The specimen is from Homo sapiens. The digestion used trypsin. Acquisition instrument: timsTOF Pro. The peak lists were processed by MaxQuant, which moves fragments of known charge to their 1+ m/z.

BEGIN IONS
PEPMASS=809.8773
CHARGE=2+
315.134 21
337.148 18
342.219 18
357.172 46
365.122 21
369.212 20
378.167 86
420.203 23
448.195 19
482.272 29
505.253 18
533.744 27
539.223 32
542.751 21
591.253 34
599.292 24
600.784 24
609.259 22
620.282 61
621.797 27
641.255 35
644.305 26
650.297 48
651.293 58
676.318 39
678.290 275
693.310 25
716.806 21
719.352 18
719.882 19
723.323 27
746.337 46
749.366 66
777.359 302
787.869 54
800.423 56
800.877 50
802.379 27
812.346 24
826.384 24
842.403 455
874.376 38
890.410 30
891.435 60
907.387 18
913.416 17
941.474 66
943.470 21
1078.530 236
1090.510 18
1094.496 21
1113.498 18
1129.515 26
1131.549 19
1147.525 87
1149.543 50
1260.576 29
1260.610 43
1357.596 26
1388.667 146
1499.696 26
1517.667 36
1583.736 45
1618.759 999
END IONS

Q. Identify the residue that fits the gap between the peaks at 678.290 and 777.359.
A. The match is valine (V): gap 99.069, residue mass 99.068.

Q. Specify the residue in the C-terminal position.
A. Lysine, i.e. K.

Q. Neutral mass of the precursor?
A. It is 1617.740 Da, since (m/z − 1.00728) × 2 gives that value.

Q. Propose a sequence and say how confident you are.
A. TEFYHVPTHSDASK 99%

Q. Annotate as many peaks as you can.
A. 1618.759 [precursor], 842.403 [y8], 777.359 [b6], 678.290 [b5], 1078.530 [y10], 1388.667 [y12], 378.167 [b3], 941.474 [y9], 749.366 [a6], 800.877 [precursor-18^2], 650.297 [a5], 1499.696 [y13-18], 644.305 [y6], 693.310 [b12^2]

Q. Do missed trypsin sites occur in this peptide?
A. None present.